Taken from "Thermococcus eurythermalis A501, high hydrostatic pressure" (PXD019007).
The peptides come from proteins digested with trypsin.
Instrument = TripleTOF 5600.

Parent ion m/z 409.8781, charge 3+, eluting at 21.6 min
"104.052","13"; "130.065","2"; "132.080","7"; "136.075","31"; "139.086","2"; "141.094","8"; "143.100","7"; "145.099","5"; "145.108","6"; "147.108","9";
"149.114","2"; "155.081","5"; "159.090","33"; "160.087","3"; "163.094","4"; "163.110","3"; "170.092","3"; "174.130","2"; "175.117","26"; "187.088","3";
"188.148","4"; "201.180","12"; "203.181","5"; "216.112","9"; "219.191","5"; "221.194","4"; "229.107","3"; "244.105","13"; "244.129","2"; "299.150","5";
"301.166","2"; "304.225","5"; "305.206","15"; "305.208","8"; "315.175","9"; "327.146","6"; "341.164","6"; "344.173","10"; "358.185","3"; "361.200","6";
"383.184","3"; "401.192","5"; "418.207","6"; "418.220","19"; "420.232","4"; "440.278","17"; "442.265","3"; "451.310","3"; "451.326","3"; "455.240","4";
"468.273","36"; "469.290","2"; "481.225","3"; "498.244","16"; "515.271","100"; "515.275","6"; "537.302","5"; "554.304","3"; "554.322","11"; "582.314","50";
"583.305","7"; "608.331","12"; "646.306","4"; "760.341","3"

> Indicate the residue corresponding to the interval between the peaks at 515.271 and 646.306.
With a residue mass of 131.040, methionine (M) matches the gap of 131.035.

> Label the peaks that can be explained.
175.117 (y1) | 361.200 (y2) | 418.220 (y3) | 515.271 (y4) | 646.306 (y5) | 760.341 (y6) | 468.273 (b1) | 582.314 (b2) | 344.173 (y2-NH3) | 401.192 (y3-NH3) | 498.244 (y4-NH3) | 440.278 (a1) | 554.322 (a2) | 155.081 (internal PG) | 216.112 (internal GW-CO) | 244.105 (internal GW) | 104.052 (M immonium) | 136.075 (Y immonium) | 159.090 (W immonium) | 305.208 (intact tag)

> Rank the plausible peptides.
[+304.2054]-YNMPGWR, very strong, 99%

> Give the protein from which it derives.
Uncharacterized protein (TEU_09485, A0A097QVP6), residues 78 to 84.

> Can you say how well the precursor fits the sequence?
Computed m/z 409.8797, giving -3.9 ppm error.